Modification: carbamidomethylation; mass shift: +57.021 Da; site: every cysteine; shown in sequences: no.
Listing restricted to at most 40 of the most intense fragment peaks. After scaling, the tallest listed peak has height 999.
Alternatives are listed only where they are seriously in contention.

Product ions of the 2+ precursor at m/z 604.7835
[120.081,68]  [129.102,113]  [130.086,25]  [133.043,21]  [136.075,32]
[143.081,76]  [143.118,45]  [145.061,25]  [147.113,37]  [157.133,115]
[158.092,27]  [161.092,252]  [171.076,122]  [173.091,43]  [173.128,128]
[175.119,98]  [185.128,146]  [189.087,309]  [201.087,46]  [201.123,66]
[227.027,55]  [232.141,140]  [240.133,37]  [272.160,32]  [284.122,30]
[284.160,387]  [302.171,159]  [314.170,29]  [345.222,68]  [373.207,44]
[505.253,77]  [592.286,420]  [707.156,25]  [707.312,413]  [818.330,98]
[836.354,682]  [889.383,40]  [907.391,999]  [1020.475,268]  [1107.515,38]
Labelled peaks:
- 133.04: Imm-C(cam)
- 157.13: int(LA-CO)
- 158.09: y1-NH3
- 161.09: a2
- 171.08: b2-H2O
- 173.09: int(AE-CO)
- 173.13: int(SL-CO)
- 175.12: y1
- 185.13: int(LA)
- 189.09: b2
- 201.09: int(AE)
- 201.12: int(SL)
- 232.14: y2
- 272.16: int(SLA)
- 284.16: b3-H2O
- 302.17: b3
- 314.17: int(LAE)
- 345.22: y3
- 373.21: b4
- 505.25: y4
- 592.29: y5
- 707.31: y6
- 836.35: y7
- 889.38: y8-H2O
- 907.39: y8
- 1020.48: y9
- 1107.52: y10
Candidate peptides:
1) TSLAEDSCLGR	99%
Mods: only the fixed ones
Monoisotopic mass: 1207.5503 Da
Error: +1.8 ppm
Matched intensity: 89%
Backbone bonds with an ion: 10 of 10
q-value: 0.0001
Protein: Nuclear factor of activated T-cells, cytoplasmic 2 (NFATC2, Q13469)
Species: Homo sapiens
Neutral mass: 1207.552 Da

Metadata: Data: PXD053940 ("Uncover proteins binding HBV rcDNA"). Organism(s): Homo sapiens. Sample conditions: strain: HepG2-NTCP-K7; material: cell extract; time: 5 min; extract: streptavidin bead pull-down, urea elution. The protease used was trypsin. The instrument was Orbitrap Exploris 480, and the fragmentation method was HCD.